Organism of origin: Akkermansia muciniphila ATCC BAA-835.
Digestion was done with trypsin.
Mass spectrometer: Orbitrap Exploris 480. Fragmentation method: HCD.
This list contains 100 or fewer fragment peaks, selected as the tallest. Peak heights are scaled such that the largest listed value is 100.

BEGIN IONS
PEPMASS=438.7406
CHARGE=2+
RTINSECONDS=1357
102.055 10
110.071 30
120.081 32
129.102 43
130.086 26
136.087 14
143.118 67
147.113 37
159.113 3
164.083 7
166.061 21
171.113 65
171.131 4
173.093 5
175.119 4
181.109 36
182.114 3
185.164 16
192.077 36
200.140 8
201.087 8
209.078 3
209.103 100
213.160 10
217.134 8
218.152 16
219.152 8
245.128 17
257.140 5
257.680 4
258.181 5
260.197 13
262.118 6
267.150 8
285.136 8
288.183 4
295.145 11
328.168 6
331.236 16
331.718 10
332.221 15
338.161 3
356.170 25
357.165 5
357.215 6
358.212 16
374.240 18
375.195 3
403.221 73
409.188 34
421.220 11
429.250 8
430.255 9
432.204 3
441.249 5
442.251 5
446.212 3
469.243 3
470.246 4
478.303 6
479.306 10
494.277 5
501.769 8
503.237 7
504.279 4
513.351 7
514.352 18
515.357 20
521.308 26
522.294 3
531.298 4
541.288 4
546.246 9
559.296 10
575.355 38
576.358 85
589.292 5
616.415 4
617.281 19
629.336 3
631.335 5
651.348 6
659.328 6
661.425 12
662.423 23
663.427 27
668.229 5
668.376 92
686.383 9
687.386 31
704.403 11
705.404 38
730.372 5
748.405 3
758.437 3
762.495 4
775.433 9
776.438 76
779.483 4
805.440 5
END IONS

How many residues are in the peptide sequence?
A total of 7 residues.

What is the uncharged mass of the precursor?
It is 875.467 Da, since (m/z − 1.00728) × 2 gives that value.

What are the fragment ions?
147.113 → y1
260.197 → y2
374.240 → y3
521.308 → y4
668.376 → y5
805.440 → y6
403.221 → y6++
209.103 → b2
356.170 → b3
503.237 → b4
617.281 → b5
730.372 → b6
129.102 → y1-H2O
130.086 → y1-NH3
357.215 → y3-NH3
504.279 → y4-NH3
651.348 → y5-NH3
338.161 → b3-H2O
181.109 → a2
589.292 → a5
409.188 → internal-FFN
432.204 → internal-HFF
546.246 → internal-HFFN
110.071 → H immonium
120.081 → F immonium
182.114 → a2 M+1

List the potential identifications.
AHFFNLK [99%]
Further peaks fit a co-eluting peptide: VAEPFLAK [z=2] - b2 171.113, y3 331.236, y4 478.303, y5 575.355, y7 775.433